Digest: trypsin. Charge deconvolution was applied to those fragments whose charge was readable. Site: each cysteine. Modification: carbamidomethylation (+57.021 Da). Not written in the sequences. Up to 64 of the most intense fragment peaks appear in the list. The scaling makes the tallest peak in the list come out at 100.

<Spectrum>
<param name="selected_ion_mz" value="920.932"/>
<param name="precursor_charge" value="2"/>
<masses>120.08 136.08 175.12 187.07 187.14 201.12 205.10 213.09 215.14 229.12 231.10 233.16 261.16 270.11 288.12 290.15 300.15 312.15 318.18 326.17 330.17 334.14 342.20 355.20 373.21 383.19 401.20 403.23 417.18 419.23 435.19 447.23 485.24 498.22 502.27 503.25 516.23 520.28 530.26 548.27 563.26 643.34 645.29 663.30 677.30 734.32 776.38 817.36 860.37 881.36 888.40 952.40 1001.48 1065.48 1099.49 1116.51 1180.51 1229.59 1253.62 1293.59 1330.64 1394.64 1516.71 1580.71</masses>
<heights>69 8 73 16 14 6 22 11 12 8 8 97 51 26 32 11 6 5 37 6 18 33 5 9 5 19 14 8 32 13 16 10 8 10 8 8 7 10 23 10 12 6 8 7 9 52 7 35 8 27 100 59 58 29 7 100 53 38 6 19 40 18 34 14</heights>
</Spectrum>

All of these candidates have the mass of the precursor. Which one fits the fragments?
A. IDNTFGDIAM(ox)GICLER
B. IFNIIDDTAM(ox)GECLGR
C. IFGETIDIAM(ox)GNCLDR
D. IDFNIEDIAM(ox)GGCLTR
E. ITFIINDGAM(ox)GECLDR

The answer is C.

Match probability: 0.99
Peak annotations: 120.08 (immonium F), 175.12 (y1), 187.07 (int(GE)), 187.14 (int(TI-CO)), 201.12 (int(ID-CO)), 205.10 (int(FG)), 213.09 (int(ET-H2O)), 215.14 (int(TI)), 229.12 (int(ID)), 231.10 (int(ET)), 233.16 (a2), 261.16 (b2), 270.11 (int(GET-H2O)), 288.12 (int(GET)), 290.15 (y2), 300.15 (int(DIA)), 318.18 (b3), 330.17 (int(TID)), 334.14 (int(FGE)), 342.20 (int(IDI)), 401.20 (int(GETI)), 403.23 (y3), 419.23 (a4), 435.19 (int(FGET)), 447.23 (b4), 520.28 (a5), 530.26 (b5-H2O), 548.27 (b5), 563.26 (y4), 677.30 (y5), 734.32 (y6), 776.38 (b7), 817.36 (y7-CH4SO), 881.36 (y7), 888.40 (y8-CH4SO), 952.40 (y8), 1001.48 (y9-CH4SO), 1065.48 (y9), 1116.51 (y10-CH4SO), 1180.51 (y10), 1229.59 (y11-CH4SO), 1293.59 (y11), 1330.64 (y12-CH4SO), 1394.64 (y12), 1516.71 (y14-CH4SO), 1580.71 (y14)